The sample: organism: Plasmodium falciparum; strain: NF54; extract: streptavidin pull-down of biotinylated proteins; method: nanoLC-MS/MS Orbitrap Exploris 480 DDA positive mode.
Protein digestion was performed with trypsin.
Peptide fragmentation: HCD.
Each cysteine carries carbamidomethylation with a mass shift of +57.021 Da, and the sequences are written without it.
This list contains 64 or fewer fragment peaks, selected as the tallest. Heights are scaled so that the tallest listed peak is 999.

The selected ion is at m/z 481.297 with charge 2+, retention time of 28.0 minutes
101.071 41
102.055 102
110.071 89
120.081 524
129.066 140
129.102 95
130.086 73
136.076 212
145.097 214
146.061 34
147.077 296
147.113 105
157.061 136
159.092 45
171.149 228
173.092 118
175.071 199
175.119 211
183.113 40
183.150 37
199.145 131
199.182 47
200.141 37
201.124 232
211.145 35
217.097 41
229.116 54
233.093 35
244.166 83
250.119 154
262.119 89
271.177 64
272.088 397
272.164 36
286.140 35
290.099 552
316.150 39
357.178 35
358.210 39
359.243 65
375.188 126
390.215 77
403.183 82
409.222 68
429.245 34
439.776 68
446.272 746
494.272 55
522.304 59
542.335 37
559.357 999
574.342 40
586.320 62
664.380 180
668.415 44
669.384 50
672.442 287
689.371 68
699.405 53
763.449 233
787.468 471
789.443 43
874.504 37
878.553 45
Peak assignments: y1 +R at 175.119; y4 +VGY at 494.272; y6 +GI at 664.380; y7 +V at 763.449; b2 +VV at 199.145; b8 at 787.468; a2 at 171.149; imm Y at 136.076
Candidate: VVVGIVGYR
Est. probability: 0.95
Close rivals: none in contention
Mods: none
Explained intensity: 19%
Bond coverage: 4 of 8
Precursor neutral mass: 960.579 Da
Peptide ends: one end was not made by the enzyme
Residues the ladder does not order: G4-I5, V6-Y8